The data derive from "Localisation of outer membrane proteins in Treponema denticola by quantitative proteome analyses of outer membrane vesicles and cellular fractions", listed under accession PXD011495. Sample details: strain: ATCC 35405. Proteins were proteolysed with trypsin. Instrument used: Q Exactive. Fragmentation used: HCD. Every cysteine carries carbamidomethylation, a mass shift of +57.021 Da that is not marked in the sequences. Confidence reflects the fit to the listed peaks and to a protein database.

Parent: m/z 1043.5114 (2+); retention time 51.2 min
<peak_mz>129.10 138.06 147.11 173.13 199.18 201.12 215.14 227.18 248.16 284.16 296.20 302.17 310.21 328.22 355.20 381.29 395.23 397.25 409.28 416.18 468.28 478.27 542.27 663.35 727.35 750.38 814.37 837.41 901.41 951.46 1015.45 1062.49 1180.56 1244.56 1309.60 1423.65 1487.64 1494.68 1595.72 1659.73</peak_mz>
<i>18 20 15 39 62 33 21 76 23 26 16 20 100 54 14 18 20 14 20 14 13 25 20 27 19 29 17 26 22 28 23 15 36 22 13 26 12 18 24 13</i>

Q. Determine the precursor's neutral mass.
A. 2085.008 Da, where the mass equals 2 times (m/z − 1.00728).

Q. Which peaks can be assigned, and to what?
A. y1 (147.11); y2 (248.16); y3 (395.23); y4 (542.27); y6 (727.35); y7 (814.37); y8 (901.41); y9 (1015.45); y11 (1244.56); y13 (1487.64); y15 (1659.73); b2 (227.18); b3 (328.22); y1-H2O (129.10); y4-CH4SO (478.27); y6-CH4SO (663.35); y7-CH4SO (750.38); y8-CH4SO (837.41); y9-CH4SO (951.46); y11-CH4SO (1180.56); y12-CH4SO (1309.60); y13-CH4SO (1423.65); y14-CH4SO (1494.68); y15-CH4SO (1595.72); b3-H2O (310.21); b4-H2O (409.28); a2 (199.18); TV-CO internal (173.13); TV internal (201.12); LT internal (215.14); TVT-H2O internal (284.16); TVT internal (302.17); TANE internal (416.18)

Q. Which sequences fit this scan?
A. LLTVTANETQNSSGQM[Oxidation]FTK (prob. 0.99)

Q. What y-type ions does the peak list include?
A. y1, y2, y3, y4, y6, y7, y8, y9, y11, y13 and y15.

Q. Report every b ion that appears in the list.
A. b2 and b3.